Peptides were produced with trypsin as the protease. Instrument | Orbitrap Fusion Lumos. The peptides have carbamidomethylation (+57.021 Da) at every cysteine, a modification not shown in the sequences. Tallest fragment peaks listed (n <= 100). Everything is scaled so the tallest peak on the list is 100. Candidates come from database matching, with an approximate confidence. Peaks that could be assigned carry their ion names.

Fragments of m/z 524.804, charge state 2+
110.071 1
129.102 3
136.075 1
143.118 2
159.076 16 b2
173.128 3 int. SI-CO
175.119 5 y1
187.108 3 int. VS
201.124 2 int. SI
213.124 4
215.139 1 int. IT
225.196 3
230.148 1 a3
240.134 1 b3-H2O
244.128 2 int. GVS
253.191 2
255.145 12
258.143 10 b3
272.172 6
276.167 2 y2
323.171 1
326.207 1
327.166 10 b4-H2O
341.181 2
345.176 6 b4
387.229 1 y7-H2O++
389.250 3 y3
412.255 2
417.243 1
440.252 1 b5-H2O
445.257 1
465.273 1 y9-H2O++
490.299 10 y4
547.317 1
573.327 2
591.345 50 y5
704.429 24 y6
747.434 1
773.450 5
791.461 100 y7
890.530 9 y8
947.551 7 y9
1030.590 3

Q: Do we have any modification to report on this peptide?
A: No modifications to list.

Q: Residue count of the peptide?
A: The peptide is 10 residues long.

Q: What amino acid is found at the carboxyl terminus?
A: Arginine, written R.

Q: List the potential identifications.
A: TGVSITTLTR, probability 99%

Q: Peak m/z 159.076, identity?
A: The peak at m/z 159.076 comes from b2, that is, the first 2 residues (TG), charge 1+.

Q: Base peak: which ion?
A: m/z 791.461, ion y7, the last 7 residues (SITTLTR), charge 1+.